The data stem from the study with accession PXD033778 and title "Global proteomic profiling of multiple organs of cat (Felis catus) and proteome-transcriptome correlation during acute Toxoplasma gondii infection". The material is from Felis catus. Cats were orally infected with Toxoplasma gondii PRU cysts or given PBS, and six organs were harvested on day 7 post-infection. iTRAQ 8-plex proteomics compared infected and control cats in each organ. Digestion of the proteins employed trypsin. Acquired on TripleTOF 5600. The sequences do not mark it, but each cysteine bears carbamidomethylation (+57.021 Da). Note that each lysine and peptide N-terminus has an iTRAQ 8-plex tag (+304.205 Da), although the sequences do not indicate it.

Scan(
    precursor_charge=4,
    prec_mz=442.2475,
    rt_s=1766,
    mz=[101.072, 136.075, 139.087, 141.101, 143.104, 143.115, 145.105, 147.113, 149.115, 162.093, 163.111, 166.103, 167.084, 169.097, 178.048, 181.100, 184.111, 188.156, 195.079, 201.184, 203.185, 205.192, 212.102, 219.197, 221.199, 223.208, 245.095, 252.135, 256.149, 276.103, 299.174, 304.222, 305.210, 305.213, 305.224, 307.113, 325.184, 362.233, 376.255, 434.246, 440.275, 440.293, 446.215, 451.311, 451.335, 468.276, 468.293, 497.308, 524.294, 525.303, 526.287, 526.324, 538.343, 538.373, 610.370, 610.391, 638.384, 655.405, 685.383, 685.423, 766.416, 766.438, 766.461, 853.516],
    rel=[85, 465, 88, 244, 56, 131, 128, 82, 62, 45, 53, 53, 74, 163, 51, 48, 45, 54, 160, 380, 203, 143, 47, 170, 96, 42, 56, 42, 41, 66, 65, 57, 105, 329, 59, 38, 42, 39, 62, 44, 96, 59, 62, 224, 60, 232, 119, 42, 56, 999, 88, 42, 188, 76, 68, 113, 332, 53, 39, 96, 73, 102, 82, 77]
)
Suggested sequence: YGIQM[Oxidation]PAFSK (50%) or YGIQMPSFSK (50%)
The fragments do not clearly separate these candidates.
Precursor neutral mass: 1764.961 Da
Ion assignments (first sequence): 101.072 = imm. Q, 136.075 = imm. Y, 299.174 = GIQ internal, 305.213 = cleaved tag, 440.275 = a1, 451.311 = y1, 468.276 = b1, 497.308 = a2, 525.303 = b2, 538.343 = y2, 610.391 = a3, 638.384 = b3, 685.423 = y3, 766.438 = b4, 853.516 = y5